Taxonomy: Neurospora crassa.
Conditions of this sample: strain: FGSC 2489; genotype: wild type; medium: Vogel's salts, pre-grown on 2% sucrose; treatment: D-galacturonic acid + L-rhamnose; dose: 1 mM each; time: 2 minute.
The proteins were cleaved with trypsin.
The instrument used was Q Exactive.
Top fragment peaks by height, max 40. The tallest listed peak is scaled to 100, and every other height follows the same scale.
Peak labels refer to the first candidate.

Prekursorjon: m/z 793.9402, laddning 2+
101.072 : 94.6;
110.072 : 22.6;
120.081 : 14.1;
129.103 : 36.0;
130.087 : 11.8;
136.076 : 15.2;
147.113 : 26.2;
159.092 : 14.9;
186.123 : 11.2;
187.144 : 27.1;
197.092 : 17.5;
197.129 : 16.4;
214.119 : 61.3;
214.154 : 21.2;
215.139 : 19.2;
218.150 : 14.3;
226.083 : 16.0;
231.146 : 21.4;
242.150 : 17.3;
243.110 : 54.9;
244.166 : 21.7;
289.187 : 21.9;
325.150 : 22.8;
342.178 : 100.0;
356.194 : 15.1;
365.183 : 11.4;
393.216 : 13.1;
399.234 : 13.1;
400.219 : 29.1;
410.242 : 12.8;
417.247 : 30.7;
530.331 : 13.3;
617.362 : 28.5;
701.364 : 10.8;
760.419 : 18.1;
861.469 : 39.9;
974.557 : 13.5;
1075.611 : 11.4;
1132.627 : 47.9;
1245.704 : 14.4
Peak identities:
147.113	y1
218.150	y2
289.187	y3
417.247	y4
530.331	y5
617.362	y6
760.419	y7
861.469	y8
974.557	y9
1075.611	y10
1132.627	y11
1245.704	y12
214.119	b2
342.178	b3
129.103	y1-18
130.087	y1-17
399.234	y4-18
400.219	y4-17
197.092	b2-17
325.150	b3-17
186.123	a2
187.144	int(TL-28)
197.129	int(TL-18)
214.154	int(QI-28)
215.139	int(TL)
242.150	int(QI)
243.110	int(NQ)
356.194	int(NQI)
101.072	immonium Q
Ranking:
#1 VNQIGTLTE[Methyl]SIQAAK: 90%
Modifications: methylation on E9
Chemical formula: C68H119N19O24
Error: -1.1 ppm
Matched intensity: 83%
Bonds covered: 13 of 14
Protein's organism: Neurospora crassa
Stretches of unproven order: V1-N2